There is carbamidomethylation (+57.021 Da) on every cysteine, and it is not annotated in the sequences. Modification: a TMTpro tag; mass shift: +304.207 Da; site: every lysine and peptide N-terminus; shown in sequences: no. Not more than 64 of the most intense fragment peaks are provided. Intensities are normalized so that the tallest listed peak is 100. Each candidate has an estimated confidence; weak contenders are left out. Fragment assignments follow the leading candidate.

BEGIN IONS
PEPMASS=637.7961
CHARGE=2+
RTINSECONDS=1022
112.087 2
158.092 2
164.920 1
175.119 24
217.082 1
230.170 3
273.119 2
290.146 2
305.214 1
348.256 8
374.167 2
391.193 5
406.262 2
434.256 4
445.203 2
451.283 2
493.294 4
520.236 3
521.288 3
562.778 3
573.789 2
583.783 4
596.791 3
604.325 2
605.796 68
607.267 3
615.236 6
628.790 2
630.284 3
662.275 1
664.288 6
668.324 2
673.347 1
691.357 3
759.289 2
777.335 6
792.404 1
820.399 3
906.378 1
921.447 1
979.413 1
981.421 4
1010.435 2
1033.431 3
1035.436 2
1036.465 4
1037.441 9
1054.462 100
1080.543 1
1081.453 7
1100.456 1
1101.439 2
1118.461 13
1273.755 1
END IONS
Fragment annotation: Imm-R-NH3 at 112.087, y1-NH3 at 158.092, y1 at 175.119, y2-NH3 at 273.119, y2 at 290.146, tag ion at 305.214, y3-NH3 at 374.167, y3 at 391.193, a1 at 406.262, b1 at 434.256, a2 at 493.294, y4 at 520.236, b2 at 521.288, b3-CH4SO at 604.325, prec-CH4SO^2 at 605.796, y5 at 607.267, prec-H2O^2 at 628.790, b3 at 668.324, b4-CH4SO at 691.357, y7-CH4SO at 777.335, b5-CH4SO at 820.399, b6-CH4SO at 921.447
Match: ESM[Oxidation]SETDR
Assignment confidence: confident, 99%
Also possible: n/a
PTMs: oxidation on M3; Molecular formula: C43[13C]7H84N12[15N]2O22S; Calculated mass: 1273.5781 Da; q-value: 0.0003; Taxon: Mus musculus; Measured neutral mass: 1273.578 Da; Residues whose order the peaks leave open: none

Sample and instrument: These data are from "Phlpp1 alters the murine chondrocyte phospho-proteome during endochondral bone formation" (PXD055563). The sample was taken from Mus musculus. The sample: material: chondrocytes; extract: total protein (unenriched); fraction: 02. The proteins underwent trypsin digestion. Acquisition was done on Orbitrap Fusion Lumos.